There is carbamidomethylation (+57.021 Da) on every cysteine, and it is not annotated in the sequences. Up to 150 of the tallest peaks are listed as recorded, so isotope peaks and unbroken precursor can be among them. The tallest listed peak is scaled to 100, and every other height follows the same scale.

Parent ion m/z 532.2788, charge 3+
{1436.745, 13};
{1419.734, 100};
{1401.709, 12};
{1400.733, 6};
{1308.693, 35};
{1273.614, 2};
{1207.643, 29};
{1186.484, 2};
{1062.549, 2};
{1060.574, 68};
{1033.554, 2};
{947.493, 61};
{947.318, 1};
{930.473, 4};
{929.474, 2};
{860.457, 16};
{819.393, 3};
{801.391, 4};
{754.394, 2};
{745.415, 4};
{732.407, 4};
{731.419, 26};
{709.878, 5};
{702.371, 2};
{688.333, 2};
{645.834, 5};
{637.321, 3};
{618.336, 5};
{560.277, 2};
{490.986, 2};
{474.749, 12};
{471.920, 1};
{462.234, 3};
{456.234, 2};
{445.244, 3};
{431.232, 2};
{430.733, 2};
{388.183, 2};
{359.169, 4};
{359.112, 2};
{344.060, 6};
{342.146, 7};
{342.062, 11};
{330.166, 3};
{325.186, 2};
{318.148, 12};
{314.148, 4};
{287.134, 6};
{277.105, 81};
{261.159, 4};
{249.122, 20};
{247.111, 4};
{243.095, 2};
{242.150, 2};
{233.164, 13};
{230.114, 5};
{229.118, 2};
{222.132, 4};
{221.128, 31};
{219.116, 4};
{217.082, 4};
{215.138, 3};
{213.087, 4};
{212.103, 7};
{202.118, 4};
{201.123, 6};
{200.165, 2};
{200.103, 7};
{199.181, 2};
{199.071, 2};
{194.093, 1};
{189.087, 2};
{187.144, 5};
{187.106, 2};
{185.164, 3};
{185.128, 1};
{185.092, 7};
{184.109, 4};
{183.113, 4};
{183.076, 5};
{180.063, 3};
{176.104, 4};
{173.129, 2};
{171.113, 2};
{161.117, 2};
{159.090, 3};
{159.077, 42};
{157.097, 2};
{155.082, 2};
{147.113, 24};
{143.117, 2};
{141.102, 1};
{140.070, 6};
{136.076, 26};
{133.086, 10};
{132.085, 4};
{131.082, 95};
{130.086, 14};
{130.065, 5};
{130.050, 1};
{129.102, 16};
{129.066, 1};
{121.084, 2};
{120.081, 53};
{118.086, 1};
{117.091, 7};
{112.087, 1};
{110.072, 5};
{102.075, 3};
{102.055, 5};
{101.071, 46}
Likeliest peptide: SAQTFLSEIRWEK
Certainty: 99%
Mods: none
Elemental formula: C72H111N19O22
Theoretical neutral mass: 1593.8151 Da
Fragment matches: 1419.734 (y11-NH3) | 131.082 (a2) | 1060.574 (y8) | 947.493 (y7) | 120.081 (immonium F) | 101.071 (immonium Q) | 159.077 (b2) | 1308.693 (y10) | 221.128 (int. TF-CO) | 1207.643 (y9) | 731.419 (y5) | 147.113 (y1) | 249.122 (int. TF) | 129.102 (y1-H2O) | 860.457 (y6) | 130.086 (y1-NH3) | 233.164 (int. FL-CO) | 1436.745 (y11) | 200.103 (int. AQ) | 212.103 (int. QT-H2O) | 287.134 (b3) | 201.123 (int. LS) | 709.878 (y11-H2O²⁺) | 130.065 (y2-NH3²⁺) | 645.834 (y10-H2O²⁺) | 102.055 (immonium E) | 230.114 (int. QT) | 618.336 (y4) | 261.159 (int. FL) | 930.473 (y7-NH3) | 183.113 (int. LS-H2O) | 222.132 (int. TF-CO 13C) | 217.082 (int. SE) | 202.118 (int. QT-CO) | 132.085 (a2 13C) | 102.075 (immonium Q 13C) | 159.090 (immonium W) | 330.166 (int. LSE) | 462.234 (y3) | 173.129 (int. LS-CO) | 929.474 (y7-H2O) | 388.183 (b4) | 754.394 (y12²⁺) | 430.733 (y6²⁺) | 121.084 (immonium F 13C) | 189.087 (int. SE-CO) | 199.071 (int. SE-H2O) | 112.087 (immonium R-NH3)

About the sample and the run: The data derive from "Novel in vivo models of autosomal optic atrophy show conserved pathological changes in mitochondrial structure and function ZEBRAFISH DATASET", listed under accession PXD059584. Organism(s): Danio rerio. Sample conditions: material: larval heads. Proteins were proteolysed with trypsin. For these measurements the instrument was Q Exactive. The peak lists were processed by MaxQuant, which moves fragments of known charge to their 1+ m/z.